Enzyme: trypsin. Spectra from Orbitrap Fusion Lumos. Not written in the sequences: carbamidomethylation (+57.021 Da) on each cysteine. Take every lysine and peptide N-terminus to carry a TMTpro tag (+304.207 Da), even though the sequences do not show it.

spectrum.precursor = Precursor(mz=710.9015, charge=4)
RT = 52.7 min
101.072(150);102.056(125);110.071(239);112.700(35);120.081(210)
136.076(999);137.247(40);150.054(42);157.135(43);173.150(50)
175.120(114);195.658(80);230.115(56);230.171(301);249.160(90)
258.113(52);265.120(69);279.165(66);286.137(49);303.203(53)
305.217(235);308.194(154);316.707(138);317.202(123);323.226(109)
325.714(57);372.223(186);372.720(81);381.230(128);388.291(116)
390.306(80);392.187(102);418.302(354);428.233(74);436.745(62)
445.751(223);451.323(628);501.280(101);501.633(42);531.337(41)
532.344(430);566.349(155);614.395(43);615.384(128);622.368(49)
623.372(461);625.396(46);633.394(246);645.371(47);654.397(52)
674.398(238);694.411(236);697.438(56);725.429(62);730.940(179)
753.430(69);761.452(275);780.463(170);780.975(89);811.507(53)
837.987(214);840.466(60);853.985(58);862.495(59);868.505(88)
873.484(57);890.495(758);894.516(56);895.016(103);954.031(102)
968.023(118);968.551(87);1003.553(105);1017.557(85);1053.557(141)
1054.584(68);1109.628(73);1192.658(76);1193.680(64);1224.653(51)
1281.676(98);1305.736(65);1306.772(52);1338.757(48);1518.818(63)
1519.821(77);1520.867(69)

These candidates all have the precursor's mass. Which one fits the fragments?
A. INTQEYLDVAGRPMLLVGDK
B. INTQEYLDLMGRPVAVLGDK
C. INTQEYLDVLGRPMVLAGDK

Answer: C (INTQEYLDVLGRPMVLAGDK).

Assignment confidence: 99%
Assignments: {"y1": 451.323, "y2": 566.349, "y3": 623.372, "y4": 694.411, "y10²⁺": 674.398, "y11²⁺": 730.940, "y12²⁺": 780.463, "y13²⁺": 837.987, "y14²⁺": 894.516, "b1": 418.302, "b2": 532.344, "b3": 633.394, "b4": 761.452, "b5": 890.495, "b6": 1053.557, "b8": 1281.676, "b12²⁺": 853.985, "b14²⁺": 968.023, "b15²⁺": 1017.557, "b17²⁺": 1109.628, "b3-H2O": 615.384, "b5-NH3": 873.484, "a1": 390.306, "a5": 862.495, "internal TQ": 230.115, "internal QE": 258.113, "internal YLD": 392.187, "imm Q": 101.072, "imm E": 102.056, "imm Y": 136.076, "cleaved tag": 305.217, "y14²⁺ iso1": 895.016}